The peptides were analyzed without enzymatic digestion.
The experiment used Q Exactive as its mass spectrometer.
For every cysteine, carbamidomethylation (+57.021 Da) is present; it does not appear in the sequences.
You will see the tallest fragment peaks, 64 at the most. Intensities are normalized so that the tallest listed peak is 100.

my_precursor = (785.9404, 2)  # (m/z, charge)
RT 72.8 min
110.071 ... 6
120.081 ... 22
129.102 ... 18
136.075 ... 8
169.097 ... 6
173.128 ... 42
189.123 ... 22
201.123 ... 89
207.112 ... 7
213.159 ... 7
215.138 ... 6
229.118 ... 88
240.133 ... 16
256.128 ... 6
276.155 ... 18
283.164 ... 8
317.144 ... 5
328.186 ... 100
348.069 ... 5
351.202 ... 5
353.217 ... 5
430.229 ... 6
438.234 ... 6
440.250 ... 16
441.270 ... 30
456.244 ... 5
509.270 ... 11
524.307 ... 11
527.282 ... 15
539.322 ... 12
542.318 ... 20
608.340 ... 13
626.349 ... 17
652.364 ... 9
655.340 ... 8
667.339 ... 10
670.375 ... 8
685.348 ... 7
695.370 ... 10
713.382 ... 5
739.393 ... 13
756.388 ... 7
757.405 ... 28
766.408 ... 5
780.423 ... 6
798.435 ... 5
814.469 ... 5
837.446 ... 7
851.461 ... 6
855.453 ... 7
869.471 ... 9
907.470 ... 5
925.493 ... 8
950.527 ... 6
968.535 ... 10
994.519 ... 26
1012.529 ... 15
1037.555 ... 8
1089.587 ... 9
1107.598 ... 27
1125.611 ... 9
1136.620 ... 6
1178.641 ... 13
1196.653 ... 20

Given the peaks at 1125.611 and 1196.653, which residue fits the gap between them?
Gap 71.042: alanine (A), residue mass 71.037.

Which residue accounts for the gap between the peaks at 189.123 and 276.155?
The gap is 87.032, which matches serine (S), residue mass 87.032.

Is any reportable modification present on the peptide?
No, nothing to report.

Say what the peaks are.
y2 +LG (189.123), y3 +S (276.155), y9 (814.469), b2 +DI (229.118), b3 +V (328.186), b4 +L (441.270), b5 +T (542.318), b6 +Q (670.375), b7 +S (757.405), b9 +PA (925.493), b10 +S (1012.529), b11 +L (1125.611), b12 +A (1196.653), b5-H2O (524.307), b6-H2O (652.364), b7-H2O (739.393), b10-H2O (994.519), b11-H2O (1107.598), b12-H2O (1178.641), a2 (201.123), internal-PA (169.097), internal-IV (213.159), internal-LT (215.138), internal-SPA (256.128), internal-TQS (317.144), internal-LTQS (430.229), internal-PASLA (440.250)

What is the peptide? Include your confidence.
DIVLTQSPASLAVSLG
Match probability: 99%

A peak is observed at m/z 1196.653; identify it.
That's b12 at m/z 1196.653, in other words the first 12 residues (DIVLTQSPASLA), charge 1+.